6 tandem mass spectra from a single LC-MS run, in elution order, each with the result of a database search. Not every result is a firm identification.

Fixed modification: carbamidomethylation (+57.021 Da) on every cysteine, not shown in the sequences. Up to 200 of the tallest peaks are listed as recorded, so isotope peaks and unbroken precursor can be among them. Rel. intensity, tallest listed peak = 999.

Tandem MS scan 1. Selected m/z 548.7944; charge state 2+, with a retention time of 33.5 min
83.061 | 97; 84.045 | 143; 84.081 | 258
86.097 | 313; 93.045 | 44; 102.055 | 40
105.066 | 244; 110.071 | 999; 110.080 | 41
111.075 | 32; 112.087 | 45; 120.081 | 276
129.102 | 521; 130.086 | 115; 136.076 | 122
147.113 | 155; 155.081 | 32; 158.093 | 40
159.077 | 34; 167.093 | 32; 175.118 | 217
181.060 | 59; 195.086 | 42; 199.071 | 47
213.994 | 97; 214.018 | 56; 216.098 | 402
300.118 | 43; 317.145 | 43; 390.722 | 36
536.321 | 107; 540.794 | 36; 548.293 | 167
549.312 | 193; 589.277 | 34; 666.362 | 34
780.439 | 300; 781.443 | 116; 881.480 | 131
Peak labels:
y1+ 147.113
y5+ 536.321
y7+ 780.439
y7++ 390.722
y8+ 881.480
b2+ 216.098
b3+ 317.145
y1-H2O+ 129.102
y1-NH3+ 130.086
y6-NH3+ 666.362
b2-NH3+ 199.071
b3-NH3+ 300.118
immonium Q-NH3 84.045
immonium K-NH3 84.081
immonium F 120.081
y7+ 13C 781.443
Best candidate: SQTPFGGFKK (high, 90%)
Intensity explained: 47%; Order taken from the database: S1-Q2, P4-F5, G6-K9

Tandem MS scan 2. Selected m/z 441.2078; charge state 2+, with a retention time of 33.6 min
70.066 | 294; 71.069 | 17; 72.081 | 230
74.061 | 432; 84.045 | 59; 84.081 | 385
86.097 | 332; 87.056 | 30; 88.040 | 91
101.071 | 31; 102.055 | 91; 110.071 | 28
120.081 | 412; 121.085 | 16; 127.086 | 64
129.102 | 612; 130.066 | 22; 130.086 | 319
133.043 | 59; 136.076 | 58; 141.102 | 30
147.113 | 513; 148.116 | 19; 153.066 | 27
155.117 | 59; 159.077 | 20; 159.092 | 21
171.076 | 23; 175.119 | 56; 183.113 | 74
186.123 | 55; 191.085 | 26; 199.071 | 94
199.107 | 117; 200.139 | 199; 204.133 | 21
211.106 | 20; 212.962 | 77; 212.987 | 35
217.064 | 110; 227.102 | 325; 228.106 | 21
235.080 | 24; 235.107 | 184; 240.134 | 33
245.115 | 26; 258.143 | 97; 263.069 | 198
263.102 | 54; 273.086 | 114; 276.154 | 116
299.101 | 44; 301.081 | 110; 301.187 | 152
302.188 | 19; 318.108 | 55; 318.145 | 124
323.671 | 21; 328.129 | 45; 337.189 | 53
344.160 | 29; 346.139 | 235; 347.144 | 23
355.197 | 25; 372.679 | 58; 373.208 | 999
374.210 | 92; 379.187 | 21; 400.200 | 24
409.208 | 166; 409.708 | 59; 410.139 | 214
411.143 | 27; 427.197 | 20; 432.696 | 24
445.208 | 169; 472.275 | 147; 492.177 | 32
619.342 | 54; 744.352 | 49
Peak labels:
y1+ 147.113
y2+ 276.154
y3+ 373.208
y4+ 472.275
y5+ 619.342
b2+ 263.069
b3+ 410.139
y1-H2O+ 129.102
y1-NH3+ 130.086
y2-H2O+ 258.143
y3-H2O+ 355.197
b2-CH4SO+ 199.071
b3-CH4SO+ 346.139
b4-CH4SO+ 445.208
prec-CH4SO++ 409.208
prec-NH3++ 432.696
immonium P 70.066
immonium V 72.081
immonium E-H2O 84.045
immonium K-NH3 84.081
immonium D 88.040
immonium E 102.055
immonium F 120.081
immonium P 13C 71.069
immonium F 13C 121.085
y1+ 13C 148.116
b3-CH4SO+ 13C 347.144
y3+ 13C 374.210
prec-CH4SO++ 13C 409.708
b3+ 13C 411.143
Best candidate: M(ox)DFVPEK (very high, 99%)
Intensity explained: 61%; From protein: Uncharacterized protein (DPMN_026955, A0A9D4LS11); Position in protein: 1-7; Order taken from the database: M1-D2

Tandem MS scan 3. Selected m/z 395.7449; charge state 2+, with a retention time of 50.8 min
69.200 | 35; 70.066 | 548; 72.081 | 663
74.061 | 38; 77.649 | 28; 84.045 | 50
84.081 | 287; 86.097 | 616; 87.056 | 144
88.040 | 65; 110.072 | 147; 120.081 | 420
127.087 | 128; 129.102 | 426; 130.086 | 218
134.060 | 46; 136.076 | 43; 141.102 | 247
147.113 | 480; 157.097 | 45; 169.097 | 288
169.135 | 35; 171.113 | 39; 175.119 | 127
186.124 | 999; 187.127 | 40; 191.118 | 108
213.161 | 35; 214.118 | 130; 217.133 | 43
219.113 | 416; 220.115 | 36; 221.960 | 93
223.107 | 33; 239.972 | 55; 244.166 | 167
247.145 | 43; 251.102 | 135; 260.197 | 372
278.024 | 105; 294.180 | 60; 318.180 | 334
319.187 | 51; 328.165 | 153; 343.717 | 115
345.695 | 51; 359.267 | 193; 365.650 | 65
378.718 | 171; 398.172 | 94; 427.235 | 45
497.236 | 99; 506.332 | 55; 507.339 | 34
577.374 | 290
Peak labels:
y1+ 147.113
y2+ 260.197
y3+ 359.267
y4+ 506.332
y5+ 577.374
b2+ 214.118
y1-H2O+ 129.102
y1-NH3+ 130.086
a1+ 87.056
a2+ 186.124
int VA 171.113
int AF-CO 191.118
int VI 213.161
int AF 219.113
int FV 247.145
int VAF 318.180
immonium V 72.081
immonium K-NH3 84.081
immonium L/I 86.097
immonium F 120.081
a2+ 13C 187.127
int AF 13C 220.115
int VAF 13C 319.187
y4+ 13C 507.339
Best candidate: NVAFVIK (low, 45%); alternatively NVAFVLK (low, 45%)
Leucine and isoleucine cannot be told apart here.

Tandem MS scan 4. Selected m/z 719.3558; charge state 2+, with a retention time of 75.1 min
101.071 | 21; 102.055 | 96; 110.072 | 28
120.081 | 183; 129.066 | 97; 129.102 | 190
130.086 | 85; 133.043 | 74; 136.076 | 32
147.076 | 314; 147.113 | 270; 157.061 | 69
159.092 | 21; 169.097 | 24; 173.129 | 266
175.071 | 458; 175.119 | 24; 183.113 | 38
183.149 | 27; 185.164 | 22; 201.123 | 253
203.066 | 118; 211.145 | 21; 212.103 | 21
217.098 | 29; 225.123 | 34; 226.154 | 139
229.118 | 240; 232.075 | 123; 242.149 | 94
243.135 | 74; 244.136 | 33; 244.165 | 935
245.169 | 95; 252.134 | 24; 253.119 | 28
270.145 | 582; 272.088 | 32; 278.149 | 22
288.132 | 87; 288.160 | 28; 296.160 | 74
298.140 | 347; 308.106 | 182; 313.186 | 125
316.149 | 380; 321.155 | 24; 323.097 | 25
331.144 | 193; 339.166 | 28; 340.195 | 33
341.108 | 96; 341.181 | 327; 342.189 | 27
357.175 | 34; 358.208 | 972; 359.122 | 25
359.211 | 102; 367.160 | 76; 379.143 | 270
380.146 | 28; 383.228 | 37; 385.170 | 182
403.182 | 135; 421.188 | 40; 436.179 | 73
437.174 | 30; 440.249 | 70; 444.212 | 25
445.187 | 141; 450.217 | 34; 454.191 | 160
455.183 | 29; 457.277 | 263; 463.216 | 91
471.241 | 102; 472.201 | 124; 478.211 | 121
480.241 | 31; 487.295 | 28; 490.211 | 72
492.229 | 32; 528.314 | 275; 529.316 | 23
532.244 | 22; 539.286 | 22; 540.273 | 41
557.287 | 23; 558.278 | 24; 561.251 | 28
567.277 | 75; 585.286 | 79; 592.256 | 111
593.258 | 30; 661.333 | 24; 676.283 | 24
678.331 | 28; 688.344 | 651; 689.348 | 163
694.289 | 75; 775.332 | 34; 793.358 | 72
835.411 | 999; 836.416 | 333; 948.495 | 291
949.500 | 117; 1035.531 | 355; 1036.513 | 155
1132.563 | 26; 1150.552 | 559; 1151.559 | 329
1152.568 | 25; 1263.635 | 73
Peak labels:
y1+ 147.113
y2+ 244.165
y3+ 358.208
y4+ 457.277
y5+ 528.314
y6+ 688.344
y7+ 835.411
y8+ 948.495
y9+ 1035.531
y10+ 1150.552
y11+ 1263.635
b2+ 175.071
b4+ 403.182
b5+ 490.211
y1-H2O+ 129.102
y1-NH3+ 130.086
y2-H2O+ 226.154
y3-H2O+ 340.195
y3-NH3+ 341.181
y4-NH3+ 440.249
b2-H2O+ 157.061
b3-H2O+ 270.145
b4-H2O+ 385.170
b5-H2O+ 472.201
b6-H2O+ 585.286
a2+ 147.076
int SI-CO 173.129
int SI-H2O 183.113
int SI 201.123
int DS 203.066
int NP 212.103
int ID 229.118
int CA 232.075
int SID-H2O 298.140
int FC 308.106
int SID 316.149
int CAV 331.144
int FCA 379.143
int LFC 421.188
int CAVN 445.187
int DSLF 463.216
int FCAV 478.211
int LFCA 492.229
immonium F 120.081
immonium C(cam) 133.043
y2+ 13C 245.169
y3+ 13C 359.211
int FCA 13C 380.146
y5+ 13C 529.316
y6+ 13C 689.348
y7+ 13C 836.416
y8+ 13C 949.500
y10+ 13C 1151.559
y10+ 13C2 1152.568
Best candidate: SSIDSLFCAVNPK (very high, 99%)
Intensity explained: 82%; From protein: Coronin (DPMN_178952, A0A9D4EDQ1); Position in protein: 32-44; Order taken from the database: none

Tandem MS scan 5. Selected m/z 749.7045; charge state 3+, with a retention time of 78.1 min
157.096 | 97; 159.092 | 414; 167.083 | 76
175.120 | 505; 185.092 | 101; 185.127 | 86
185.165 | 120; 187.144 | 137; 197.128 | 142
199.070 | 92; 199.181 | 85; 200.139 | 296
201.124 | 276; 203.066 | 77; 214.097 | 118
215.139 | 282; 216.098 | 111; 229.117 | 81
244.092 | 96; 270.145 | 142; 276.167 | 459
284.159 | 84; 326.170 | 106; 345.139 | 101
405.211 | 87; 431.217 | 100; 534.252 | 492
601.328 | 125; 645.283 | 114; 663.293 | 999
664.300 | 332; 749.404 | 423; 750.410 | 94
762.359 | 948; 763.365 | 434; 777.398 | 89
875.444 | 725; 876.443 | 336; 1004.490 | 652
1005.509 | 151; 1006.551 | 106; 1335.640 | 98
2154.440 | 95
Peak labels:
y1+ 175.120
y2+ 276.167
y3+ 405.211
y4+ 534.252
y5+ 663.293
y6+ 762.359
y7+ 875.444
y8+ 1004.490
b6+ 601.328
y5-H2O+ 645.283
b3-H2O+ 270.145
int LA 185.127
int TL-CO 187.144
int TL-H2O 197.128
int VE-CO 201.124
int DS 203.066
int TL 215.139
int SQ 216.098
int VE 229.117
int SQE 345.139
int STLE 431.217
y5+ 13C 664.300
y6+ 13C 763.365
y7+ 13C 876.443
Best candidate: VSTLEAQLADSQELVEEETR (high, 90%)
Intensity explained: 74%; From protein: Myosin motor domain-containing protein (DPMN_026642, A0A9D4RDQ0); Position in protein: 1203-1222; Order taken from the database: V1-A6, Q7-Q12

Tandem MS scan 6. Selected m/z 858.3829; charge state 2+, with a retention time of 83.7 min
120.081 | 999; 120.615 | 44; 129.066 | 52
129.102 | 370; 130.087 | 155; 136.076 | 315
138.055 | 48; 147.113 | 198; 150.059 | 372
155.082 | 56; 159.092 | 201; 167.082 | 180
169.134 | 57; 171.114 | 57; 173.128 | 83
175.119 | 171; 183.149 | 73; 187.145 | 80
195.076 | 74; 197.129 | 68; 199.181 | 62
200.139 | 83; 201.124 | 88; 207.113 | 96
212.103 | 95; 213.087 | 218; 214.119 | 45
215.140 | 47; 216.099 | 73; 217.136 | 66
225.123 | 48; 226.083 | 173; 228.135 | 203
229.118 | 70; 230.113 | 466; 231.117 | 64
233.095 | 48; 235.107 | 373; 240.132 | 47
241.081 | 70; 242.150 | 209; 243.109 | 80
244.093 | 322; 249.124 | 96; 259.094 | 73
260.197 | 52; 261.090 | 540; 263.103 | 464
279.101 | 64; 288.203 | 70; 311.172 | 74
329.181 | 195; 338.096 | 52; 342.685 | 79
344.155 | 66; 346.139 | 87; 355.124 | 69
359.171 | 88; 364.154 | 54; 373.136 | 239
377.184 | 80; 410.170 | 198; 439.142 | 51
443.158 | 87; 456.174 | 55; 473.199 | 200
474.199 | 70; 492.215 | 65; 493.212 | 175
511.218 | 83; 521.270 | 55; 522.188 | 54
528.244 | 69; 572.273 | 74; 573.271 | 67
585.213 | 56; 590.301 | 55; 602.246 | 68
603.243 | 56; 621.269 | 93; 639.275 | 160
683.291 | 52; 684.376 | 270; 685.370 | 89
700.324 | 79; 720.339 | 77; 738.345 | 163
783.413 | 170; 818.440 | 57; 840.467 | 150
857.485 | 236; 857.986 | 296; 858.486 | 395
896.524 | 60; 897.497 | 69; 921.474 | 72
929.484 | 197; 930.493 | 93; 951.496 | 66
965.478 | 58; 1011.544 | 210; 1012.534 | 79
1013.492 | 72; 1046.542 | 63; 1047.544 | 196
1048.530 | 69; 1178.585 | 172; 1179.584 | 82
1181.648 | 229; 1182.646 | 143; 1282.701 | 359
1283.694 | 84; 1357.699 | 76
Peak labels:
y1+ 150.059
y2+ 279.101
y4+ 522.188
b2+ 263.103
b3+ 410.170
b4+ 511.218
b5+ 639.275
b6+ 738.345
b8+ 965.478
y2-H2O+ 261.090
b4-H2O+ 493.212
b5-H2O+ 621.269
b6-H2O+ 720.339
a2+ 235.107
int TQV-H2O 311.172
int TQV 329.181
int TQN 344.155
int NEE-H2O 355.124
int FTQ-H2O 359.171
int NEE 373.136
int FTQ 377.184
int TQNE 473.199
immonium F 120.081
int TQNE 13C 474.199
Best candidate: FDFTQVNLTQNEEM (very high, 99%)
Intensity explained: 32%; From protein: Rab GDP dissociation inhibitor (DPMN_121140, A0A9D4GSZ6); Position in protein: 430-443; Order taken from the database: F1-D2, N7-L8, T9-Q10, N11-E12

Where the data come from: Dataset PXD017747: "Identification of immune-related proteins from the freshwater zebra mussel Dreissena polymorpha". The sample was prepared from Dreissena polymorpha. Peptides were generated by digestion with trypsin. These spectra were measured on Q Exactive HF.